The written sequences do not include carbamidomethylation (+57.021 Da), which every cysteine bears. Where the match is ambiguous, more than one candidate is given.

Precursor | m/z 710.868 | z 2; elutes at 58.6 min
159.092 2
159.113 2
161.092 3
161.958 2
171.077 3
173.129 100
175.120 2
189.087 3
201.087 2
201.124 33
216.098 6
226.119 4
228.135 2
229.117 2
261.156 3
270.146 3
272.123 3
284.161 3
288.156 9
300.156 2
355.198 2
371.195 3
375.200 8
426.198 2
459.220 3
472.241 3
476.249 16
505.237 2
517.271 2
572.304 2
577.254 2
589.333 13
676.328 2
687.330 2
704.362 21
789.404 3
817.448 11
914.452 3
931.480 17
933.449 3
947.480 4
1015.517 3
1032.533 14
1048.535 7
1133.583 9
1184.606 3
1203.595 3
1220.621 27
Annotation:
  261.156 y2 +NK
  375.200 y3 +N
  476.249 y4 +T
  589.333 y5 +L
  704.362 y6 +D
  817.448 y7 +L
  931.480 y8 +N
  1032.533 y9 +T
  1133.583 y10 +T
  1220.621 y11 +S
  201.124 b2 +SI
  288.156 b3 +S
  459.220 y4-NH3
  572.304 y5-NH3
  687.330 y6-NH3
  914.452 y8-NH3
  1015.517 y9-NH3
  1203.595 y11-NH3
  270.146 b3-H2O
  371.195 b4-H2O
  472.241 b5-H2O
  173.129 a2
  161.092 internal ST-CO
  171.077 internal ST-H2O
  189.087 internal ST
  216.098 internal TN
  228.135 internal NL
  229.117 internal LD
Peptide matches:
  SISTTNLDLTNNK (secure)
Modified residues: none
Chemical formula: C58H101N17O24
Matched intensity: 86%
Bonds covered: 10 of 12
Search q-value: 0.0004
Protein: ATPase subunit 8 (atp8, Q3S296)

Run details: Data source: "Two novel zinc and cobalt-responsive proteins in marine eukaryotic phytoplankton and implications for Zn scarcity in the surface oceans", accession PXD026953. Log-phase biomass pooled from duplicate cultures; SDS/HEPES lysis, DTT/iodoacetamide, magnetic bead (SP3-like) cleanup, overnight trypsin digestion; reverse-phase LC-MS/MS on a Q Exactive, technical triplicate injections, spectral counting. Sample conditions: organism: Thalassiosira pseudonana; strain: CCMP1335; material: whole cells; treatment: cobalt added (no zinc); time: log phase; medium: EDTA-buffered trace metal seawater medium. Proteolytic enzyme: trypsin. The instrument was Q Exactive.